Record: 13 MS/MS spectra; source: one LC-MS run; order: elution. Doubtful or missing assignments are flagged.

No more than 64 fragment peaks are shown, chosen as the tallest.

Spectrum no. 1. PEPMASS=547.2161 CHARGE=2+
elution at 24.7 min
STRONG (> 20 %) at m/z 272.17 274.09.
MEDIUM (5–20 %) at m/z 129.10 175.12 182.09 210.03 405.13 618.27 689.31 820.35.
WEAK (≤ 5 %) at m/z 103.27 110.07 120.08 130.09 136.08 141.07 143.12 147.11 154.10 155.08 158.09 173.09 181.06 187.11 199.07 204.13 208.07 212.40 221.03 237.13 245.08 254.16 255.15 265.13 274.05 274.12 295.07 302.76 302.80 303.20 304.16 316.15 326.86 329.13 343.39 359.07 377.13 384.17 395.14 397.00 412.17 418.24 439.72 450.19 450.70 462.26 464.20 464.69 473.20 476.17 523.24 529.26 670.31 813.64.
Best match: (fo)-NMMAAC(cam)DPR
ID confidence: probable
Mods: formylation on the N-terminus and carbamidomethylation on C6
Calculated mass: 1092.4151 Da
Stretches of unproven order: N1-M2, C6-D7
Ions assigned: y1-NH3 at 158.09 | y1 at 175.12 | y2-H2O at 254.16 | y2-NH3 at 255.15 | y2 at 272.17 | b2 at 274.09 | y4^2 at 274.12 | a3 at 377.13 | b3 at 405.13 | b4 at 476.17 | y5 at 618.27 | y6 at 689.31 | y7 at 820.35

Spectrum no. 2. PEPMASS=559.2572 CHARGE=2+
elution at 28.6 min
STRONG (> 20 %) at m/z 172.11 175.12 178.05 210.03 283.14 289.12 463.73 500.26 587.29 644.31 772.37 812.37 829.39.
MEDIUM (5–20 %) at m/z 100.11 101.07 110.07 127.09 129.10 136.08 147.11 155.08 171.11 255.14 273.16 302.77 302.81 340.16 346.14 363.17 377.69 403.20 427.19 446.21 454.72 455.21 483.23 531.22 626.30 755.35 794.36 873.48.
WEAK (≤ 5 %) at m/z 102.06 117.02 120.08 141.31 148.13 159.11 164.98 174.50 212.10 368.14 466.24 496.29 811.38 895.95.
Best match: (fo)-YPGQGSPGGNR
ID confidence: probable
Mods: formylation on the N-terminus
Calculated mass: 1116.4948 Da
Stretches of unproven order: G8-N10
Ions assigned: imm Q at 101.07 | internal PG-CO at 127.09 | imm Y at 136.08 | internal PG at 155.08 | y1 at 175.12 | internal PGG at 212.10 | internal PGQ at 283.14 | b2 at 289.12 | internal PGQG at 340.16 | b3 at 346.14 | y8-H2O^2 at 377.69 | y4 at 403.20 | internal PGQGS at 427.19 | y10-H2O^2 at 454.72 | y10-NH3^2 at 455.21 | y10^2 at 463.73 | y5-NH3 at 483.23 | y5 at 500.26 | y6 at 587.29 | y7-H2O at 626.30 | y7 at 644.31 | y8-NH3 at 755.35 | y8 at 772.37 | y9-H2O at 811.38 | y9-NH3 at 812.37 | y9 at 829.39

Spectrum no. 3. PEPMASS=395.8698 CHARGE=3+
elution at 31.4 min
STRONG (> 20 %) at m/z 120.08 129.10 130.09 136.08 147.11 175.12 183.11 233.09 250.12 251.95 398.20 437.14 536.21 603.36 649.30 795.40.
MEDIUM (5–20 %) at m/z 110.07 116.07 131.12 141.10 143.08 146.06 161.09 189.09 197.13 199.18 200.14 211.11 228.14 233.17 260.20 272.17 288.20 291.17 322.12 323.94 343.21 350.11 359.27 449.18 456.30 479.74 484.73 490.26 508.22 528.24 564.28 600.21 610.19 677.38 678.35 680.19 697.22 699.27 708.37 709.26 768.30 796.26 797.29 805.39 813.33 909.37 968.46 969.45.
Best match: LNYSDHD(-h2o)VIK
ID confidence: uncertain
Other contenders: LNYSD(-h2o)HDVIK - uncertain; LNYS(-h2o)DHDVIK - outside chance
Ions assigned under the best match: imm H at 110.07 | y1-H2O at 129.10 | y1-NH3 at 130.09 | imm Y at 136.08 | y1 at 147.11 | a2 at 200.14 | b2-NH3 at 211.11 | b2 at 228.14 | y2 at 260.20 | internal DHD(-h2o) at 350.11 | y3 at 359.27 | y7^2 at 398.20 | internal SDHD(-h2o) at 437.14 | internal DHD(-h2o)V at 449.18 | y8^2 at 479.74 | y9-NH3^2 at 528.24 | y6 at 708.37 | y7 at 795.40 | b8-NH3 at 909.37

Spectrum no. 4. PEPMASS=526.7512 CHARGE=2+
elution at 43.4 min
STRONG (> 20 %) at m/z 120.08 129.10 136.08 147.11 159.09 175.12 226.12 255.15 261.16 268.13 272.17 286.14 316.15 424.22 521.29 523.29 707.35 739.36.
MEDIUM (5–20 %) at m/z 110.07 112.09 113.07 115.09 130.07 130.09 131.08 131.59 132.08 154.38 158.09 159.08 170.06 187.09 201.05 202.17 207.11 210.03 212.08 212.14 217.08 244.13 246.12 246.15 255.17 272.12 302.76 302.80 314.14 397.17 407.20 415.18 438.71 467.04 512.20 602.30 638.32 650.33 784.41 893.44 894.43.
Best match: (fo)-DGLTDVYNK
ID confidence: probable
Mods: formylation on the N-terminus
Calculated mass: 1051.4822 Da
Stretches of unproven order: D1-G2
Ions assigned: y1-H2O at 129.10 | y1-NH3 at 130.09 | imm Y at 136.08 | y1 at 147.11 | b2 at 201.05 | y2-NH3 at 244.13 | y2 at 261.16 | a3 at 286.14 | b3 at 314.14 | internal TDV at 316.15 | b4-H2O at 397.17 | y3-NH3 at 407.20 | b4 at 415.18 | y3 at 424.22 | b5-H2O at 512.20 | y4 at 523.29 | y5 at 638.32 | y6 at 739.36

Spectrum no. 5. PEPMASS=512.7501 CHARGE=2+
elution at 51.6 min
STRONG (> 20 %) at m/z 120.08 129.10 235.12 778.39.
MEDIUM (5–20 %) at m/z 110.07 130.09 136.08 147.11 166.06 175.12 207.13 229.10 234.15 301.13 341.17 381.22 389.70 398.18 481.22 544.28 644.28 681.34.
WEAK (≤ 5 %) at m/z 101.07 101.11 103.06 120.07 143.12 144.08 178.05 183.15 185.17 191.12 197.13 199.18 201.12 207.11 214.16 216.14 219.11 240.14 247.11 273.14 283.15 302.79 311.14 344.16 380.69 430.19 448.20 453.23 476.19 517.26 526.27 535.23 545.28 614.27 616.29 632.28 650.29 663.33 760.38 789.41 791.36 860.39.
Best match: (fo)-AFPHYFSK
ID confidence: probable
Mods: formylation on the N-terminus
Calculated mass: 1023.4814 Da
Protein's organism: Rattus norvegicus
Stretches of unproven order: A1-F2
Ions assigned: imm K at 101.11 | imm H at 110.07 | imm F at 120.08 | y1-H2O at 129.10 | y1-NH3 at 130.09 | imm Y at 136.08 | y1 at 147.11 | internal PH-CO at 207.13 | y2-H2O at 216.14 | a2 at 219.11 | b2-H2O at 229.10 | y2 at 234.15 | internal PH at 235.12 | b2 at 247.11 | internal HY-CO at 273.14 | internal YF-CO at 283.15 | internal HY at 301.13 | internal YF at 311.14 | y5^2 at 341.17 | b3 at 344.16 | y6-H2O^2 at 380.69 | y3 at 381.22 | y6^2 at 389.70 | internal PHY at 398.18 | internal HYF at 448.20 | a4 at 453.23 | b4 at 481.22 | y4-H2O at 526.27 | internal HYFS at 535.23 | y4 at 544.28 | a5 at 616.29 | internal PHYFS at 632.28 | b5 at 644.28 | y5-H2O at 663.33 | y5 at 681.34 | y6-H2O at 760.38 | y6 at 778.39 | b6 at 791.36

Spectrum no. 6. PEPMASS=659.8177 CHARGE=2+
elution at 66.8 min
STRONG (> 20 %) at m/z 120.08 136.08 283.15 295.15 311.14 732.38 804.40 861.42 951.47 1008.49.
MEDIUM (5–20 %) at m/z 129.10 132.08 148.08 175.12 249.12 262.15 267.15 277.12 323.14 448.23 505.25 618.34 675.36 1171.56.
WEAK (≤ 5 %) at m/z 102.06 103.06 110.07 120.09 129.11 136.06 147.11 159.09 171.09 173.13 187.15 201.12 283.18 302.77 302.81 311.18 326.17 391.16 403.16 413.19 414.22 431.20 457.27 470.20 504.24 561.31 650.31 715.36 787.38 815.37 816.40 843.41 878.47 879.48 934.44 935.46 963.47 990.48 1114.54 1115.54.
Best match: FYFE(cam)NLWSR
ID confidence: uncertain
Ions assigned: imm F at 120.08 | imm R at 129.11 | imm Y at 136.08 | imm W at 159.09 | y1 at 175.12 | y2 at 262.15 | a2 at 283.15 | b2 at 311.14 | internal NLW at 414.22 | y3-NH3 at 431.20 | y3 at 448.23 | y4 at 561.31 | y5 at 675.36 | y6-H2O at 843.41 | y6 at 861.42 | y7-H2O at 990.48 | y7 at 1008.49 | y8 at 1171.56

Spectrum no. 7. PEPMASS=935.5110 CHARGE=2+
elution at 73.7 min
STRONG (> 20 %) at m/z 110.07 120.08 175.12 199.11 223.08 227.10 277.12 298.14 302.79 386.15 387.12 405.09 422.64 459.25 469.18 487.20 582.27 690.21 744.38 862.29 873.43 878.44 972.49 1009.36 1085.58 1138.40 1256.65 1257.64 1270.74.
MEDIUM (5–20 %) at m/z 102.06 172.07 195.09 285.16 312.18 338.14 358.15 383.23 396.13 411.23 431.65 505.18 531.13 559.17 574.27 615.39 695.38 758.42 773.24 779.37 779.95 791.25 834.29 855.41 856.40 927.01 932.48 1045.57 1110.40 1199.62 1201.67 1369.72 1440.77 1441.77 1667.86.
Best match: (fo)-GHYTIGKEIIDLVLDR
ID confidence: outside chance
Ions assigned: imm E at 102.06 | imm H at 110.07 | y1 at 175.12 | a2 at 195.09 | b2 at 223.08 | a3 at 358.15 | b3 at 386.15 | b4-H2O at 469.18 | b4 at 487.20 | b5-H2O at 582.27 | y5 at 615.39 | p-NH3^2 at 927.01 | y11 at 1270.74

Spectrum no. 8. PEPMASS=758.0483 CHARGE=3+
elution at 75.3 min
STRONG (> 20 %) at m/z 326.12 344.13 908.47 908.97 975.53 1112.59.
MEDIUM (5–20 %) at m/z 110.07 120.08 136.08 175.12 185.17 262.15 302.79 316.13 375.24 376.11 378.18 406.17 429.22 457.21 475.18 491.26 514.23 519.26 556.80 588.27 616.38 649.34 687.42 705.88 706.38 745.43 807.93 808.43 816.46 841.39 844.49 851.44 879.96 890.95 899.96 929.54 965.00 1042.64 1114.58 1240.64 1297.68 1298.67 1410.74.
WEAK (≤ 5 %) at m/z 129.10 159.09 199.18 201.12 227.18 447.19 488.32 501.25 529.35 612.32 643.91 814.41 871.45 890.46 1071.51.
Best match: unknown

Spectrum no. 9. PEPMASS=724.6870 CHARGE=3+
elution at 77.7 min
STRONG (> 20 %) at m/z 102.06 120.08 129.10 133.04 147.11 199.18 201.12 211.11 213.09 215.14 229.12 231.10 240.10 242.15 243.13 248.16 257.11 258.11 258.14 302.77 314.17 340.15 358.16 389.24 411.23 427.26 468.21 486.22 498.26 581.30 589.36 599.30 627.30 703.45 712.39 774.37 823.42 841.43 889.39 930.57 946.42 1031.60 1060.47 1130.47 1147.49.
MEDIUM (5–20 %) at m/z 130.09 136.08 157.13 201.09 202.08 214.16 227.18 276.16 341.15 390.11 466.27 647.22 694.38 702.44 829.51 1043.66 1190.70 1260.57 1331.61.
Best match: (fo)-VTEQLIEAISNGDFESYTK
ID confidence: probable
Mods: formylation on the N-terminus
Calculated mass: 2171.0270 Da
Stretches of unproven order: V1-T2
Ions assigned: imm E at 102.06 | imm F at 120.08 | y1-H2O at 129.10 | y1-NH3 at 130.09 | imm Y at 136.08 | y1 at 147.11 | internal LI-CO at 199.18 | internal EA at 201.09 | a2 at 201.12 | internal SN at 202.08 | b2-H2O at 211.11 | internal TE-H2O at 213.09 | internal QL-CO at 214.16 | internal IE-CO at 215.14 | internal LI at 227.18 | b2 at 229.12 | internal TE at 231.10 | internal EQ-H2O at 240.10 | internal QL at 242.15 | internal IE at 243.13 | y2 at 248.16 | internal EQ at 258.11 | internal IEA at 314.17 | b3-H2O at 340.15 | b3 at 358.16 | y3 at 411.23 | b4-H2O at 468.21 | b4 at 486.22 | y4 at 498.26 | b5-H2O at 581.30 | b5 at 599.30 | y5 at 627.30 | b6-H2O at 694.38 | b6 at 712.39 | y6 at 774.37 | b7-H2O at 823.42 | b7 at 841.43 | y7 at 889.39 | y8 at 946.42 | y9 at 1060.47 | y10-NH3 at 1130.47 | y10 at 1147.49 | y11 at 1260.57 | y12 at 1331.61

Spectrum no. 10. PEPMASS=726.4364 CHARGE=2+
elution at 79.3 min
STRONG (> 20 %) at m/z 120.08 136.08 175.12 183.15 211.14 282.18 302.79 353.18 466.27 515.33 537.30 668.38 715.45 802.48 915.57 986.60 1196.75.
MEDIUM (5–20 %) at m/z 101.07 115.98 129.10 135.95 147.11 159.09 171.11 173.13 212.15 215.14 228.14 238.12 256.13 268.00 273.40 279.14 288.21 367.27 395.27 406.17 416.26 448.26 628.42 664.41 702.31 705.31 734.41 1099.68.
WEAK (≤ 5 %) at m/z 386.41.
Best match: (fo)-NLPLALSSLVQLR
ID confidence: probable
Mods: formylation on the N-terminus
Calculated mass: 1450.8508 Da
Protein's organism: Rattus norvegicus
Stretches of unproven order: N1-L2
Ions assigned: imm Q at 101.07 | y1 at 175.12 | internal LP-CO at 183.15 | internal LP at 211.14 | a2 at 228.14 | b2-H2O at 238.12 | b2 at 256.13 | internal PLA at 282.18 | y2 at 288.21 | b3 at 353.18 | internal LPLA at 395.27 | y3 at 416.26 | b4-H2O at 448.26 | b4 at 466.27 | y4 at 515.33 | b5 at 537.30 | y5 at 628.42 | y6 at 715.45 | y7 at 802.48 | y8 at 915.57 | y9 at 986.60 | y10 at 1099.68 | y11 at 1196.75

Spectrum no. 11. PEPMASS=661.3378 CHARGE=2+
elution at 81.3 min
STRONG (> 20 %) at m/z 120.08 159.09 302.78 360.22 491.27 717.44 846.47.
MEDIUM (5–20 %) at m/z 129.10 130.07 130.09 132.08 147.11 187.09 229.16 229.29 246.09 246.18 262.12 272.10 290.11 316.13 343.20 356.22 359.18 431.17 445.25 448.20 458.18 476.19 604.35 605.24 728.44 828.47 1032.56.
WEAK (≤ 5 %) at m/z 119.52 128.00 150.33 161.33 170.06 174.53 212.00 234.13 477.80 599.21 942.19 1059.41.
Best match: (fo)-NFWELLMNVK
ID confidence: probable
Mods: formylation on the N-terminus
Calculated mass: 1320.6536 Da
Stretches of unproven order: N1-F2
Ions assigned: imm F at 120.08 | y1-H2O at 129.10 | y1-NH3 at 130.09 | y1 at 147.11 | imm W at 159.09 | y2-NH3 at 229.16 | internal MN at 246.09 | y2 at 246.18 | a2 at 262.12 | b2-H2O at 272.10 | b2 at 290.11 | internal WE at 316.13 | y3-NH3 at 343.20 | internal ELL at 356.22 | internal LMN at 359.18 | y3 at 360.22 | a3 at 448.20 | b3-H2O at 458.18 | b3 at 476.19 | y4 at 491.27 | y5 at 604.35 | b4 at 605.24 | y6 at 717.44 | y7-H2O at 828.47 | y7 at 846.47 | y8 at 1032.56

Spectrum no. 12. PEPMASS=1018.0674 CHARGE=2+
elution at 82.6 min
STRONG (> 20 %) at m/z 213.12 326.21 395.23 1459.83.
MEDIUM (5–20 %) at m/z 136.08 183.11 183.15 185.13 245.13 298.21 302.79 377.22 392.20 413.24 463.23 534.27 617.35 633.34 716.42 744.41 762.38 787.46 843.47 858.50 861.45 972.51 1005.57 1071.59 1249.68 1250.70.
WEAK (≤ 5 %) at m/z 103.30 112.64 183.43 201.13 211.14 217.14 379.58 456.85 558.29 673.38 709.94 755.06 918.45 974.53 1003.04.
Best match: (fo)-ALLSYPLPFFAAVEVLEK
ID confidence: probable
Mods: formylation on the N-terminus
Calculated mass: 2034.1078 Da
Stretches of unproven order: A1-L2, P6-F9, E14-K18
Ions assigned: imm Y at 136.08 | internal LS-H2O at 183.11 | internal PL-CO at 183.15 | a2 at 185.13 | internal LS at 201.13 | internal PL at 211.14 | b2 at 213.12 | internal PF-CO at 217.14 | internal PF at 245.13 | a3 at 298.21 | b3 at 326.21 | internal PFF at 392.20 | b4-H2O at 395.23 | b4 at 413.24 | internal PFFA at 463.23 | internal PFFAA at 534.27 | b5-H2O at 558.29 | y5 at 617.35 | internal PFFAAV at 633.34 | y12-NH3^2 at 673.38 | y6 at 716.42 | y7 at 787.46 | y8 at 858.50 | y9 at 1005.57 | y13 at 1459.83

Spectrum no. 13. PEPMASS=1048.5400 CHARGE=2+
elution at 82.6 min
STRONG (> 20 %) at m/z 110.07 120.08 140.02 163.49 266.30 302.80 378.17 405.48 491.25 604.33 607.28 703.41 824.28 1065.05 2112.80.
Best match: (fo)-YSVLLVLTDGVVSDMAETR
ID confidence: uncertain
Ions assigned: b3 at 378.17 | b4 at 491.25 | b5 at 604.33 | y5 at 607.28 | b6 at 703.41

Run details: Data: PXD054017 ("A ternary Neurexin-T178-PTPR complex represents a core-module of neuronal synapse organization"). Species in the dataset: Mus musculus and Rattus norvegicus. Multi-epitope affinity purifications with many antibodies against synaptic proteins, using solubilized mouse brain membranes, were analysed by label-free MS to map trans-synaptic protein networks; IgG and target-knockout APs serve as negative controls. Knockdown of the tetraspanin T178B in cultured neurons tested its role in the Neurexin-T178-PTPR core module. The proteins underwent trypsin digestion. Fragmentation method: HCD.